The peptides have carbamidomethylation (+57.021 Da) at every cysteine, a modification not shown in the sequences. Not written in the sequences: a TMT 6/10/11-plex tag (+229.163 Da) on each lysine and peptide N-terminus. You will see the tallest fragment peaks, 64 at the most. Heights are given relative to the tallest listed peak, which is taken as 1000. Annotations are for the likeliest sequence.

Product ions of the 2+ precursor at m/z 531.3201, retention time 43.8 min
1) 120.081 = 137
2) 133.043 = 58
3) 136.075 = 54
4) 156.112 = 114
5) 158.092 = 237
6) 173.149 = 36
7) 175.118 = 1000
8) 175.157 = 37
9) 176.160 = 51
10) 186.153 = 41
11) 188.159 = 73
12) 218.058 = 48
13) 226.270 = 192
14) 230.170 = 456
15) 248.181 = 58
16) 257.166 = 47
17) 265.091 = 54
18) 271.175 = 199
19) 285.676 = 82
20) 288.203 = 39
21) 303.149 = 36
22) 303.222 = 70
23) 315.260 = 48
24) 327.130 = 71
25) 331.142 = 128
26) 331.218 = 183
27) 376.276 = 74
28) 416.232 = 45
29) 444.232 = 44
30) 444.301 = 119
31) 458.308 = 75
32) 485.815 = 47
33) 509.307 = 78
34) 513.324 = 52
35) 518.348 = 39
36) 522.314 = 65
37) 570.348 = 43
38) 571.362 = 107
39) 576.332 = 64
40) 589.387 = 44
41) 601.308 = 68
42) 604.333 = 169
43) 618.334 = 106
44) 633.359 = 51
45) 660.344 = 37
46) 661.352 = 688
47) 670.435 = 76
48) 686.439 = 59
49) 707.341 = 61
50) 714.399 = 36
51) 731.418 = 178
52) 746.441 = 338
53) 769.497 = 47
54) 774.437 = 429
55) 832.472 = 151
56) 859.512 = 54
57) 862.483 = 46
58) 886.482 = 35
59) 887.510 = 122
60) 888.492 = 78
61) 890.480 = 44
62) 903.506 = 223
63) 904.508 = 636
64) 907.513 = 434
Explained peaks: y1 (175.118); y2 (288.203); y4 (458.308); y5 (618.334); y6 (731.418); b1 (331.218); b2 (444.301); b3 (604.333); b4 (661.352); b5 (774.437); b6 (887.510); y1-NH3 (158.092); y2-NH3 (271.175); y5-NH3 (601.308); y6-NH3 (714.399); a1 (303.222); a3 (576.332); a4 (633.359); a5 (746.441); precursor-H2O++ (522.314); internal-CG (218.058); internal-LCG (331.142); imm C(cam) (133.043); intact tag (230.170)
Proposed peptide: TLCGLLR, probability 99%
Theoretical neutral mass: 1060.6266 Da | Precursor mass error: -0.9 ppm | Matched intensity: 57% | Organism: Homo sapiens

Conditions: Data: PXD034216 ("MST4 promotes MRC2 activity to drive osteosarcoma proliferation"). The sample was prepared from Homo sapiens. Experimental condition: strain: SaOS-2; material: osteosarcoma cells; tmt mix: MST4 overexpression and empty vector control, three replicates each. The sample was digested using trypsin. Fragmentation: HCD; instrument: Orbitrap Fusion.